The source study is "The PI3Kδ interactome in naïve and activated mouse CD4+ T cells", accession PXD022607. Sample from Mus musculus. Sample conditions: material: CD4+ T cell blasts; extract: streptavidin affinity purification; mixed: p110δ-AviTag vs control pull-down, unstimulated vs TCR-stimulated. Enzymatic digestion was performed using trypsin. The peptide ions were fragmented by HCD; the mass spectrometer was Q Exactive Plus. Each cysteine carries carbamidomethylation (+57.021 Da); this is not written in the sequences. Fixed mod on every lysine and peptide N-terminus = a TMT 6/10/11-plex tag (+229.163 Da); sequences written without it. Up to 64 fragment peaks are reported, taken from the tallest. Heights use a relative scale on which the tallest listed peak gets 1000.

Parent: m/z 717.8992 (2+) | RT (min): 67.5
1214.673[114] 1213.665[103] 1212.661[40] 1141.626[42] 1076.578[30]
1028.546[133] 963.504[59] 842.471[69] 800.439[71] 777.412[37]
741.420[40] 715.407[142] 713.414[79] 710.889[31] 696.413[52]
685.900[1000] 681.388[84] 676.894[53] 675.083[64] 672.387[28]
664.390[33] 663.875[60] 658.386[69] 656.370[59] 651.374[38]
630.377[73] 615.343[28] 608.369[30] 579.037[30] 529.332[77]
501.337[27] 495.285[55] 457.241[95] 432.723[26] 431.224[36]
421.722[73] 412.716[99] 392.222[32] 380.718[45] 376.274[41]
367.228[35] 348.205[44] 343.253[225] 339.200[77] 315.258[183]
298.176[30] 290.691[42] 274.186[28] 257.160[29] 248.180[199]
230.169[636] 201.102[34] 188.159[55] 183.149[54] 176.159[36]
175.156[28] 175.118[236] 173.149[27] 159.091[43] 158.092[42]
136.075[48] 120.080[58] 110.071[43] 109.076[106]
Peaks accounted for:
- 175.118: y1
- 274.186: y2
- 658.386: y6
- 343.253: b1
- 529.332: b2
- 630.377: b3
- 777.412: b4
- 158.092: y1-17
- 257.160: y2-17
- 431.224: y4-17
- 741.420: y7-64
- 842.471: y8-64
- 1028.546: y9-64
- 713.414: b4-64
- 315.258: a1
- 501.337: a2
- 685.900: precursor-64(2+)
- 159.091: Imm-W
- 230.169: whole tag
Assignment: LWTM(+15.99)PISSVR
P(correct): 0.99
Modifications: oxidation on M4
Calculated mass: 1433.7904 Da
Mass error: -4.5 ppm
Explained intensity: 54%
Species: Mus musculus
Residues whose order the peaks leave open: P5-S8